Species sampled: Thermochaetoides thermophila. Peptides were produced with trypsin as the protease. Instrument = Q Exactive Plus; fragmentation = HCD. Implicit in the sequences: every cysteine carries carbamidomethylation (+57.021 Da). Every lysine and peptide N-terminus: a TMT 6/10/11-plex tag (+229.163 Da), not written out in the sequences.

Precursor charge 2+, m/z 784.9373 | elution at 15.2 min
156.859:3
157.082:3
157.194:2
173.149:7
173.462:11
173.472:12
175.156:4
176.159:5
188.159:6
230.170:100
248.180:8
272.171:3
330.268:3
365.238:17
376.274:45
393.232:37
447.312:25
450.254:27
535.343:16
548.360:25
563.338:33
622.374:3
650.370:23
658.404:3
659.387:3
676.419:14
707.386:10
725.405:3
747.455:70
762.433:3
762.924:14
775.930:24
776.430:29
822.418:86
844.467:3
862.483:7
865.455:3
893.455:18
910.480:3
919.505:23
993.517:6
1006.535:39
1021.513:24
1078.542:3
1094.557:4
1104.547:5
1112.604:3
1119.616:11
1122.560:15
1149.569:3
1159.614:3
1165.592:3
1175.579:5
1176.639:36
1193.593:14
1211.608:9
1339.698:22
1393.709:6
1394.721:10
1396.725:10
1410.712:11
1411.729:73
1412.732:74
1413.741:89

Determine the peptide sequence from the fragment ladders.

The precursor m/z of 784.9373 at charge 2+ translates to a neutral mass of 1567.860 Da.

y ladder (C-terminus first), start = water + proton (19.018):
y1 376.274: +357.256 = K(+229.16)
y2 447.312: +71.038 = A
y3 548.360: +101.048 = T
y4 676.419: +128.059 = Q
y5 747.455: +71.036 = A
y6 862.483: +115.028 = D
y7 919.505: +57.022 = G
y8 1006.535: +87.030 = S
y9 1119.616: +113.081 = L/I
y10 1176.639: +57.023 = G
From the last y ion to the intact peptide (MH+): 392.23 = Y with the terminal +229.16

Take a proton (1.007) as the start and read the b series from the N-terminus:
b1 393.232: +392.225 = Y with the terminal +229.16
b2 450.254: +57.022 = G
b3 563.338: +113.084 = L/I
b4 650.370: +87.032 = S
b5 707.386: +57.016 = G
b6 822.418: +115.032 = D
b7 893.455: +71.037 = A
b8 1021.513: +128.058 = Q
b9 1122.560: +101.047 = T
b10 1193.593: +71.033 = A
Going from the last b ion to the whole peptide (MH+ minus water): 357.26 = K(+229.16)

The spectrum matches YGLSGDAQTAK, whose calculated mass is 1567.861 Da. These steps cannot tell L from I.

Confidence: confident
Fragment assignments:
| m/z | ion |
|---|---|
| 230.170 | whole tag |
| 822.418 | b(6) |
| 747.455 | y(5) |
| 376.274 | y(1) |
| 1006.535 | y(8) |
| 393.232 | b(1) |
| 1176.639 | y(10) |
| 563.338 | b(3) |
| 776.430 | precursor-NH3^2 |
| 450.254 | b(2) |
| 548.360 | y(3) |
| 447.312 | y(2) |
| 775.930 | precursor-H2O^2 |
| 1021.513 | b(8) |
| 919.505 | y(7) |
| 650.370 | b(4) |
| 893.455 | b(7) |
| 365.238 | a(1) |
| 535.343 | a(3) |
| 1122.560 | b(9) |
| 676.419 | y(4) |
| 1193.593 | b(10) |
| 1119.616 | y(9) |
| 707.386 | b(5) |
| 862.483 | y(6) |
| 993.517 | a(8) |
| 1175.579 | b(10)-H2O |
| 1104.547 | b(9)-H2O |
| 659.387 | y(4)-NH3 |
| 622.374 | a(4) |
| 658.404 | y(4)-H2O |
| 844.467 | y(6)-H2O |
| 865.455 | a(7) |
| 1159.614 | y(10)-NH3 |